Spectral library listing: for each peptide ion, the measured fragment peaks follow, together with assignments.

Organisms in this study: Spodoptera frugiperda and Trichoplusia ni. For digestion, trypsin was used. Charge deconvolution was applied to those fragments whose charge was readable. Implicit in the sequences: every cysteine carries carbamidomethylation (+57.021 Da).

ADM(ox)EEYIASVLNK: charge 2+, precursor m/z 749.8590
[
> 110.072 12
> 120.081 14
> 129.102 69 (y1-H2O)
> 130.086 21 (y1-NH3)
> 131.081 5
> 133.061 8
> 136.076 41 (imm(Y))
> 141.066 10
> 147.113 40 (y1)
> 159.076 23 (a2)
> 159.091 5
> 166.053 12
> 171.076 6
> 173.129 5
> 174.066 33
> 175.119 14
> 182.045 16
> 183.113 8
> 183.149 13
> 185.092 6
> 185.128 6 (internal IA)
> 185.165 8 (internal VL-CO)
> 187.071 11 (b2)
> 187.107 10 (internal SV)
> 195.076 5
> 199.071 13
> 201.123 18
> 209.092 7
> 211.144 11
> 212.103 7
> 213.087 7
> 213.123 7
> 213.159 7 (internal VL)
> 226.119 25
> 228.134 14 (internal LN)
> 229.118 10
> 240.134 22 (internal ASV-H2O)
> 243.147 8 (y2-H2O)
> 244.129 26 (y2-NH3)
> 246.042 5
> 249.090 12 (internal M(ox)E-CO)
> 249.159 11 (internal YI-CO)
> 258.145 34 (internal ASV)
> 259.071 14
> 261.156 100 (y2)
> 263.069 35 (internal DM(ox))
> 270.109 21 (b3-CH4SO)
> 277.085 48 (internal M(ox)E)
> 277.152 12 (internal YI)
> 316.094 10 (b3-H2O)
> 334.106 49 (b3)
> 339.202 8
> 342.129 7
> 343.234 7
> 348.192 9 (internal YIA)
> 353.218 10
> 357.213 11 (y3-NH3)
> 371.228 17 (internal IASV)
> 374.239 79 (y3)
> 392.112 16 (internal DM(ox)E)
> 399.151 10 (b4-CH4SO)
> 404.146 8 (internal EEY-H2O)
> 406.127 28 (internal M(ox)EE)
> 409.220 7
> 417.212 9
> 422.158 11 (internal EEY)
> 438.202 6
> 445.138 10 (b4-H2O)
> 459.222 5
> 463.149 16 (b4)
> 473.308 23 (y4)
> 476.272 5
> 510.181 10
> 516.282 10
> 521.154 9 (internal DM(ox)EE)
> 528.189 14
> 538.261 7
> 560.340 42 (y5)
> 569.189 5 (internal M(ox)EEY)
> 574.181 7 (b5-H2O)
> 592.191 12 (b5)
> 631.377 70 (y6)
> 639.337 5
> 645.329 5
> 651.346 9
> 675.295 5
> 686.347 18
> 691.249 8
> 744.461 43 (y7)
> 755.252 6 (b6)
> 802.399 5
> 804.340 5 (b7-CH4SO)
> 878.470 7
> 907.524 50 (y8)
> 947.495 12
> 1018.552 6 (y9-H2O)
> 1036.568 20 (y9)
> 1130.573 6
> 1148.576 5 (y10-NH3)
> 1165.607 13 (y10)
]
Reliability: 99%

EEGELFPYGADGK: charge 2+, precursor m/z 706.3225
[
> 110.072 9
> 115.087 4
> 120.081 16 (imm(F))
> 129.066 5 (internal GA)
> 129.102 17 (y1-H2O)
> 130.050 8
> 130.086 4 (y1-NH3)
> 133.043 3
> 136.076 7 (imm(Y))
> 141.066 4
> 147.113 9 (y1)
> 159.076 6 (internal EG-CO)
> 167.082 6
> 168.065 3
> 169.061 3 (internal EG-H2O)
> 170.045 11
> 173.129 3
> 175.119 8
> 180.102 3
> 186.089 5
> 186.124 8 (y2-H2O)
> 187.071 100 (internal EG)
> 195.077 11
> 197.129 6
> 204.082 3
> 204.134 26 (y2)
> 205.082 3
> 213.087 12
> 214.155 3
> 215.048 3
> 215.139 3 (internal EL-CO)
> 217.134 5 (internal FP-CO)
> 223.071 2
> 231.097 32 (a2)
> 232.075 9
> 233.129 11 (internal PY-CO)
> 233.165 6
> 234.070 3
> 241.082 35 (b2-H2O)
> 242.150 3
> 243.109 5
> 243.134 10 (internal EL)
> 245.129 4 (internal FP)
> 254.150 8
> 259.092 14 (b2)
> 261.124 11 (internal PY)
> 298.103 21 (b3-H2O)
> 300.155 28 (internal GEL)
> 305.182 4
> 316.114 12 (b3)
> 318.145 11 (internal PYG)
> 319.161 20 (y3)
> 333.147 3
> 361.187 5
> 365.183 4
> 376.194 10
> 389.182 9 (internal PYGA)
> 390.198 11 (y4)
> 399.149 11
> 407.154 5 (internal YGAD)
> 409.135 8
> 411.187 6
> 427.146 36 (b4-H2O)
> 429.206 6 (y5-H2O)
> 445.157 6 (b4)
> 447.220 42 (y5)
> 458.204 4
> 476.217 4
> 489.279 5
> 494.224 6
> 504.209 33 (internal PYGAD)
> 508.257 4
> 530.249 3
> 536.252 2
> 540.231 5 (b5-H2O)
> 547.202 3
> 561.228 3 (internal PYGADG)
> 579.240 8
> 592.277 2 (y6-H2O)
> 610.283 17 (y6)
> 620.263 3
> 636.347 8
> 651.276 7
> 689.325 16 (y7-H2O)
> 726.309 2
> 741.409 3
> 765.405 2
> 805.404 3
> 821.426 8
> 822.429 24
> 836.392 7 (y8-H2O)
> 854.404 40 (y8)
> 885.505 3
> 934.510 3
> 935.514 12
> 967.488 11 (y9)
> 1046.544 2
> 1063.580 4
> 1153.552 8 (y11)
> 1178.618 8
]
Reliability: 99%

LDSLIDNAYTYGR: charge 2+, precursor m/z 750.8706
[
> 110.072 28
> 120.081 78
> 129.066 9
> 129.103 79
> 130.086 21
> 133.043 7
> 136.076 52 (imm(Y))
> 147.113 40
> 159.092 13
> 169.134 8
> 171.113 9
> 173.129 27
> 175.087 10
> 175.119 23 (y1)
> 180.102 37
> 181.061 16
> 183.113 13
> 187.108 7
> 187.144 7
> 197.072 7
> 197.128 10
> 199.072 11
> 199.108 11
> 199.181 30
> 200.140 9
> 201.124 40 (a2)
> 203.067 8
> 212.103 9
> 213.087 7
> 215.139 12
> 217.082 80
> 218.150 10
> 226.119 14
> 227.176 13
> 229.118 54 (b2)
> 232.141 12 (y2)
> 233.165 82
> 235.144 12
> 240.098 10
> 244.092 10
> 244.129 14
> 245.077 100
> 246.124 10
> 247.107 17
> 249.160 11
> 261.160 71
> 262.104 38
> 264.135 37
> 282.145 24
> 298.140 56 (b3-H2O)
> 300.155 13
> 316.151 54 (b3)
> 317.122 11
> 319.198 18
> 346.177 15
> 353.183 26
> 355.124 18
> 362.170 14
> 373.136 89
> 374.244 14
> 381.214 14
> 383.229 21
> 399.223 14
> 401.241 11 (a4)
> 411.226 13 (b4-H2O)
> 429.237 13 (b4)
> 464.251 7
> 466.267 10
> 482.263 28
> 496.252 20 (y4)
> 500.274 15
> 531.279 58
> 536.202 12
> 567.316 31
> 577.341 8
> 595.347 14
> 600.336 11
> 659.316 30 (y5)
> 666.387 8
> 691.308 22
> 728.379 8
> 730.353 19 (y6)
> 767.434 9
> 809.386 8
> 820.366 9
> 844.395 49 (y7)
> 856.486 7
> 868.478 8
> 893.385 13
> 942.399 9 (y8-NH3)
> 947.523 12
> 959.421 84 (y8)
> 965.531 82
> 980.415 46
> 1028.538 7
> 1063.452 22
> 1072.507 59 (y9)
> 1128.629 8
> 1176.536 20
> 1272.627 9 (y11)
]
Reliability: 99%

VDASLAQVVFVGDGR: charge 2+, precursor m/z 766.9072
[
> 110.071 31
> 120.081 92 (imm(F))
> 125.071 9
> 127.051 5
> 129.102 40
> 130.086 15
> 136.076 62
> 147.113 26
> 157.134 8 (internal LA-CO)
> 158.092 6 (y1-NH3)
> 159.076 8 (internal AS)
> 159.092 15
> 167.081 4
> 169.097 10
> 171.113 5
> 172.071 4
> 173.128 8 (internal SL-CO)
> 175.119 25 (y1)
> 181.097 5
> 183.055 8
> 183.113 9 (internal SL-H2O)
> 183.149 7
> 184.108 12
> 185.092 9
> 185.128 10 (internal LA)
> 185.165 6
> 187.071 8 (internal DA)
> 187.107 13 (a2)
> 187.143 5
> 191.118 17
> 197.128 5
> 200.103 10 (internal AQ)
> 200.139 5 (internal QV-CO)
> 201.123 30 (internal SL)
> 204.134 11
> 211.144 10
> 212.103 7
> 213.087 12
> 213.159 5
> 215.102 42 (b2)
> 215.136 10
> 217.082 5
> 219.113 9
> 228.135 7 (internal QV)
> 229.117 10
> 232.140 90 (y2)
> 233.165 6
> 237.121 6
> 240.135 6
> 242.149 5
> 243.133 16
> 247.144 4 (internal VF)
> 254.149 15
> 256.092 16 (internal DAS-H2O)
> 272.164 7
> 274.102 13 (internal DAS)
> 275.170 16
> 284.124 8
> 286.139 20 (b3)
> 299.171 9 (internal AQV)
> 328.148 6
> 337.150 6
> 347.166 6 (y3)
> 351.132 11
> 354.202 6
> 355.162 29 (b4-H2O)
> 367.159 7
> 369.177 26
> 373.172 11 (b4)
> 387.192 10
> 390.199 13
> 397.207 7
> 404.189 26 (y4)
> 440.213 8
> 458.216 10
> 468.249 10 (b5-H2O)
> 486.246 5
> 503.257 16 (y5)
> 537.299 9
> 551.263 6
> 585.276 8
> 623.252 6
> 628.347 7
> 650.326 43 (y6)
> 685.353 5 (b7)
> 693.394 10
> 698.355 8
> 749.393 73 (y7)
> 811.443 11
> 848.460 54 (y8)
> 891.461 12
> 910.512 5
> 959.495 20 (y9-NH3)
> 976.520 58 (y9)
> 994.555 10
> 1032.550 4
> 1047.558 100 (y10)
> 1160.644 17 (y11)
> 1247.678 14 (y12)
> 1318.717 4 (y13)
]
Reliability: 99%